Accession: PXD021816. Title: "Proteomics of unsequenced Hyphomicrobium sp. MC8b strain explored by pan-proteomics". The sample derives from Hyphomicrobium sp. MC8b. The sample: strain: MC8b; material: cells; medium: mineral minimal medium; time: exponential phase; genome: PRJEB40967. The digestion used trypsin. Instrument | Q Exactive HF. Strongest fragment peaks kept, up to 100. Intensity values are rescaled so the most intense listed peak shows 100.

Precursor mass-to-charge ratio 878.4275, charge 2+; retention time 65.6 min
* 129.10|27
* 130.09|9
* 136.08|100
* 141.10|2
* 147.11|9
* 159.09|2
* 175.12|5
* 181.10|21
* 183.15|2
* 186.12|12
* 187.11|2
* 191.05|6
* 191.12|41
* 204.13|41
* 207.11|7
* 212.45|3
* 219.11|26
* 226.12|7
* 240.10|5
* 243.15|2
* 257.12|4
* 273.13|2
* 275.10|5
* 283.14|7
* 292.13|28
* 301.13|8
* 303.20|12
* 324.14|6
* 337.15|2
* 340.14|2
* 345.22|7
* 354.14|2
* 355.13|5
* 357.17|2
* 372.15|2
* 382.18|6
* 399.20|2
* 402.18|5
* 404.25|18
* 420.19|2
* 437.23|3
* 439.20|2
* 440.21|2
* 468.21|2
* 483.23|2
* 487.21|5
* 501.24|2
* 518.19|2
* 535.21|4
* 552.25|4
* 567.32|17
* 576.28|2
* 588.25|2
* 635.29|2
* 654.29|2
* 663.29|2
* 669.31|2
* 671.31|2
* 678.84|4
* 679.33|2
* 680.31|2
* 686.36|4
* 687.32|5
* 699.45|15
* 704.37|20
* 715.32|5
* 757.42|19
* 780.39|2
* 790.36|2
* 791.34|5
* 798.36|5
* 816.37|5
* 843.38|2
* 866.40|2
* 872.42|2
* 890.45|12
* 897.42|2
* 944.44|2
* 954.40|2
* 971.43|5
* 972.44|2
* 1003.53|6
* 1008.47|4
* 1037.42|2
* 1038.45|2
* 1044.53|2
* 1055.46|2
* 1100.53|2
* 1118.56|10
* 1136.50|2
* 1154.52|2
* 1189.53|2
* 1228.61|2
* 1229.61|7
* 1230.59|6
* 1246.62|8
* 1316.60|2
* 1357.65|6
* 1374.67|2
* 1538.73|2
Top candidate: AFYQQDLWHYTVGK (almost certain)
PTMs: none
Precursor mass error: -0.7 ppm
Precursor neutral mass: 1754.840 Da
Labelled peaks:
136.08	imm Y
204.13	y2
191.12	a2
292.13	internal YQ
129.10	y1-H2O
219.11	b2
704.37	y6
404.25	y4
567.32	y5
303.20	y3
186.12	y2-H2O
890.45	y7
1118.56	y9
147.11	y1
130.09	y1-NH3
1246.62	y10
301.13	internal HY
324.14	internal WH
1357.65	y11-NH3
382.18	b3
1003.53	y8
402.18	internal HYT
487.21	internal WHY
678.84	y11-H2O(2+)
257.12	internal QQ
686.36	y6-H2O
552.25	internal DLWH
535.21	internal YQQD
437.23	internal LWH
159.09	imm W
679.33	y11-NH3(2+)
420.19	internal YQQ
588.25	internal WHYT
1189.53	b9
273.13	internal HY-CO
866.40	b7
187.11	y2-NH3
1228.61	y10-H2O
357.17	internal QDL
372.15	internal QQD
1374.67	y11